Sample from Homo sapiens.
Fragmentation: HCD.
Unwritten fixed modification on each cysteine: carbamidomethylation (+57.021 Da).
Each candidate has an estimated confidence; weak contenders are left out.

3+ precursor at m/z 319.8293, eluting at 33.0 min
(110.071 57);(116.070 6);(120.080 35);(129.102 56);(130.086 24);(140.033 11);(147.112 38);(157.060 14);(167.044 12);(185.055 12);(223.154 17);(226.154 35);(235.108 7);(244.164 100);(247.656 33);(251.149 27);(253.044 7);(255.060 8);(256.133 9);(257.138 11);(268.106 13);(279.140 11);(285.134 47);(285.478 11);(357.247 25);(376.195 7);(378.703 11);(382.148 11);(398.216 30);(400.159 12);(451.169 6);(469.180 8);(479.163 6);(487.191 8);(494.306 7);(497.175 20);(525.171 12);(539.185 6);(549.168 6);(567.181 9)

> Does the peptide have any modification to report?
No, none to report.

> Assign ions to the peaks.
mz,ion
147.112,y1
244.164,y2
357.247,y3
494.306,y4
247.656,y4 2+
378.703,y6 2+
129.102,y1-H2O
130.086,y1-NH3
226.154,y2-H2O
185.055,b2-NH3
223.154,int. HI-CO
251.149,int. HI
257.138,int. FH-CO
285.134,int. FH
398.216,int. FHI
400.159,int. DFH
487.191,int. SDFH
110.071,immonium H
120.080,immonium F

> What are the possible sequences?
* NSDFHIPK, probability 99%

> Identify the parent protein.
Low affinity immunoglobulin gamma Fc region receptor III-B (FCGR3B, O75015), residues 154 to 161.

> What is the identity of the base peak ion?
m/z 244.164, ion y2, the last 2 residues (PK), charge 1+.